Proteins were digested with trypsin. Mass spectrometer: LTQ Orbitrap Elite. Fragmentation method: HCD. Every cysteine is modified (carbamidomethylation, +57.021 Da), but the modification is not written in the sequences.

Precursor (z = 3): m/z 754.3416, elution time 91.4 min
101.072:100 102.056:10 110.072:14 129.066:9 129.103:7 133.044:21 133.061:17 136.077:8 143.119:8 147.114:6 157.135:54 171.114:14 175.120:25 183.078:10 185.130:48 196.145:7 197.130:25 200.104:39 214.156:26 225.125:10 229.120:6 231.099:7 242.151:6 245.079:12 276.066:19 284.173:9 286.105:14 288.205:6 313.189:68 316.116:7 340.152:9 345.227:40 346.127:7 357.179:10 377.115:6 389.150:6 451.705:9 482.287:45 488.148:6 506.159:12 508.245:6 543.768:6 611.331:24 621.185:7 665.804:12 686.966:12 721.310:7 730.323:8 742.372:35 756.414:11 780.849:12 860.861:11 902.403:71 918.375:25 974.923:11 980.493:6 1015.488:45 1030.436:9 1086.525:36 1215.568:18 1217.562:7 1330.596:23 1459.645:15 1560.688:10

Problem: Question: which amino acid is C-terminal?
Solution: Arginine (R)

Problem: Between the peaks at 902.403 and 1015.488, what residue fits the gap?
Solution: For a gap of 113.085, the match is leucine or isoleucine (L/I), with residue mass 113.084.

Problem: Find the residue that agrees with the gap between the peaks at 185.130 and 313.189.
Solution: The gap comes to 128.059. The residue that fits is glutamine (Q), residue mass 128.059.

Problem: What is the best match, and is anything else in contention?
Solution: LAQIDCTEDEALCMEHGIR [confident]

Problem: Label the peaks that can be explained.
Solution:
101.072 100 imm. Q
102.056 10 imm. E
110.072 14 imm. H
129.066 9 ?
129.103 7 ?
133.044 21 imm. C(cam)
133.061 17 ?
136.077 8 ?
143.119 8 internal GI-CO
147.114 6 ?
157.135 54 a2
171.114 14 internal GI
175.120 25 y1
183.078 10 ?
185.130 48 b2
196.145 7 ?
197.130 25 ?
200.104 39 internal AQ
214.156 26 internal QI-CO
225.125 10 ?
229.120 6 internal ID
231.099 7 internal TE
242.151 6 internal QI
245.079 12 internal ED
276.066 19 internal DC
284.173 9 ?
286.105 14 ?
288.205 6 y2
313.189 68 b3
316.116 7 internal DEA
340.152 9 ?
345.227 40 y3
346.127 7 internal TED
357.179 10 internal QID
377.115 6 internal DCT
389.150 6 internal IDC
451.705 9 y7^2
482.287 45 y4
488.148 6 ?
506.159 12 internal DCTE
508.245 6 y8^2
543.768 6 y9^2
611.331 24 y5
621.185 7 ?
665.804 12 y11^2
686.966 12 ?
721.310 7 ?
730.323 8 y12^2
742.372 35 y6
756.414 11 ?
780.849 12 y13^2
860.861 11 y14^2
902.403 71 y7
918.375 25 y15^2
974.923 11 y16^2
980.493 6 ?
1015.488 45 y8
1030.436 9 y17-NH3^2
1086.525 36 y9
1215.568 18 y10
1217.562 7 ?
1330.596 23 y11
1459.645 15 y12
1560.688 10 y13

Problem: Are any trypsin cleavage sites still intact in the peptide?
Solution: No.

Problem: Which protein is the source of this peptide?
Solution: protein disulfide-isomerase (PDI1, A0A1D8PR99), residues 92 to 110.